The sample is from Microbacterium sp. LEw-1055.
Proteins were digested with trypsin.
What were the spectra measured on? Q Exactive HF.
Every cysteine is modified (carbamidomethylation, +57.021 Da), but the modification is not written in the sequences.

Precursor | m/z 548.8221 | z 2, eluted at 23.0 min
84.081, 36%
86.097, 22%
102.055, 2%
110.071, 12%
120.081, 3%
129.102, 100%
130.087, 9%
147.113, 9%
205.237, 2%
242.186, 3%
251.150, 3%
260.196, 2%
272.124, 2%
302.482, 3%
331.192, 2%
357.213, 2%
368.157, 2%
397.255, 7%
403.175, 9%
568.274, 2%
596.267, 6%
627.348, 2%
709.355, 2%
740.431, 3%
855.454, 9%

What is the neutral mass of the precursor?
1095.630 Da, where the mass equals 2 times (m/z − 1.00728).

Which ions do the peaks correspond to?
immonium K-NH3 = 84.081; immonium L/I = 86.097; immonium E = 102.055; immonium H = 110.071; y1-H2O = 129.102; y1-NH3 = 130.087; y1 = 147.113; b2 = 242.186; y2 = 260.196; b3 = 357.213; internal-TEH = 368.157; y3 = 397.255; y5 = 627.348; y6 = 740.431; y7 = 855.454

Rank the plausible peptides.
IKDLTEHLK 0.99

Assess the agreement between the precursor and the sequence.
The calculated m/z is 548.8217, so the error is +0.8 ppm.

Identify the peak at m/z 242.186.
Peak at m/z 242.186, assigned b2: the first 2 residues (IK), charge 1+.